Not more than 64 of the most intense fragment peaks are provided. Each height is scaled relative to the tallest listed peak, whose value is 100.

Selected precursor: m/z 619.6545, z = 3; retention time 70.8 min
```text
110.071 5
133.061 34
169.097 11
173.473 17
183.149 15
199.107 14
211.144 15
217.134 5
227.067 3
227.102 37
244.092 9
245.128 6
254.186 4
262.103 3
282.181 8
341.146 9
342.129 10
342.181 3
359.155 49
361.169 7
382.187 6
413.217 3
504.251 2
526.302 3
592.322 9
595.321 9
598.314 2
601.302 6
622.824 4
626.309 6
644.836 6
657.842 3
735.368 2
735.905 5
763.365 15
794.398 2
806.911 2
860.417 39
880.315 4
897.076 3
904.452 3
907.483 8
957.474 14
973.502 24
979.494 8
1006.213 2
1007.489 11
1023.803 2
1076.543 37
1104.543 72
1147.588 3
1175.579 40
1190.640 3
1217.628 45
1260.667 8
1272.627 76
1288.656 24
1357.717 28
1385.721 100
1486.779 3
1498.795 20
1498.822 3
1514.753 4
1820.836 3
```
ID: IPPFHPFHPFPALPEN (prob. 99%)
Monoisotopic mass: 1855.9410 Da | Precursor error: +0.4 ppm | Intensity explained: 45% | Backbone bonds with an ion: 9 of 15 | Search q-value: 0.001
Peak assignments: [(1385.721, "b12"), (359.155, "y3"), (1217.628, "b10"), (133.061, "y1"), (1357.717, "a12"), (973.502, "b8"), (1498.795, "b13"), (211.144, "b2"), (183.149, "a2"), (763.365, "int. PFHPFH"), (342.129, "y3-NH3"), (341.146, "y3-H2O"), (592.322, "b5"), (244.092, "y2-H2O"), (282.181, "int. PAL"), (626.309, "int. PFHPF"), (382.187, "int. PFH"), (110.071, "imm H"), (413.217, "int. PFPA"), (526.302, "int. PFPAL"), (657.842, "b11 2+"), (342.181, "int. PPF"), (262.103, "y2")]

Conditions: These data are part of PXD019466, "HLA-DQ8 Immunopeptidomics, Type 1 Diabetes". Sample organism: Homo sapiens. Which protease was used? None; the peptides were measured undigested. These spectra were measured on Orbitrap Fusion.